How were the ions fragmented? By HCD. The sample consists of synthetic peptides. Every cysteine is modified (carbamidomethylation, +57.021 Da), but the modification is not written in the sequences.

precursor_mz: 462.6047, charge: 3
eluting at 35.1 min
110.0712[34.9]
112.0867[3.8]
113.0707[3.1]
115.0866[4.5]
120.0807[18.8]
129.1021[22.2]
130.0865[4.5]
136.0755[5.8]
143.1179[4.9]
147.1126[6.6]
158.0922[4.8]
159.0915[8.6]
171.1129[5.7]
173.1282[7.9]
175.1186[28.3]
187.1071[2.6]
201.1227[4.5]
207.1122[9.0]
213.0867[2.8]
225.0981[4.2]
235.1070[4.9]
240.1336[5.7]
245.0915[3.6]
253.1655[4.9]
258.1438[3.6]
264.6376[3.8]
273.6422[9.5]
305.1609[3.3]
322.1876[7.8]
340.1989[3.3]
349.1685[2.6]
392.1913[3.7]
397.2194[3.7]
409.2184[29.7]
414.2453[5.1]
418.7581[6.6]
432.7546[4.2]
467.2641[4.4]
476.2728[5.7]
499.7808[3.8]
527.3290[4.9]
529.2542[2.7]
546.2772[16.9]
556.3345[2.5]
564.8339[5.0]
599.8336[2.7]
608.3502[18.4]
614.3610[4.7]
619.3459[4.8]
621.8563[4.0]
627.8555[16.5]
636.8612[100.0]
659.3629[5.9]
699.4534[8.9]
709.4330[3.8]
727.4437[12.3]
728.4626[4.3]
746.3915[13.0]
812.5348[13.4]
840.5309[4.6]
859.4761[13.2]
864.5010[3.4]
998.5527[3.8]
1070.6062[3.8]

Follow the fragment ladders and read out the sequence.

The precursor appears at m/z 462.6047 with charge 3+; its neutral mass is 1384.792 Da.

From the C-terminus, the y series, with water plus one proton (19.018) as its origin:
y1 175.1186: +156.1008 = R
y2 322.1876: +147.0690 = F
y3 409.2184: +87.0308 = S
y4 546.2772: +137.0588 = H
y5 659.3629: +113.0857 = L/I
y6 746.3915: +87.0286 = S
y7 859.4761: +113.0846 = L/I
MH+ exceeds the last y ion by 526.32, corresponding to a stretch of undetermined residues

For the b series, read from the N-terminus and start from a proton (1.007):
b2 171.1129: +170.1056 = a gap that may be A + V, or G + L/I (this step gives no order)
b3 258.1438: +87.0309 = S
b5 527.3290: +269.1852 = a gap that may be L/I + R (this step gives no order)
b7 727.4437: +200.1147 = a gap that may be L/I + S, or T + V (this step gives no order)
b8 840.5309: +113.0872 = L/I

From these steps alone: <170.1056>S<269.1852>LSLHSFR. Read L as L or I.

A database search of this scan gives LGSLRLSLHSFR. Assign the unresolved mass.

170.1056 Da is LG, whose residues add up to 170.106.
269.1852 Da is LR, whose residues add up to 269.185.
Peptide mass: 1384.794 Da (calculated).

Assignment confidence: very high, 99%
Matched peaks: 636.86: y11^2, 110.07: imm H, 409.22: y3, 175.12: y1, 120.08: imm F, 608.35: y10^2, 546.28: y4, 627.86: y11-18^2, 812.53: a8, 859.48: y7, 746.39: y6, 727.44: b7, 273.64: y4^2, 207.11: int SF-28, 699.45: a7, 173.13: int SL-28, 322.19: y2, 659.36: y5, 171.11: b2, 240.13: b3-18, 414.25: int GSLR, 564.83: y9^2, 527.33: b5, 235.11: int SF, 143.12: a2, 158.09: y1-17, 840.53: b8, 201.12: int SL, 225.10: int HS, 499.78: y8-17^2, 998.55: y8-17, 709.43: b7-18, 264.64: y4-18^2, 112.09: imm R-17, 392.19: y3-17, 258.14: b3, 305.16: y2-17, 529.25: y4-17, 599.83: y10-17^2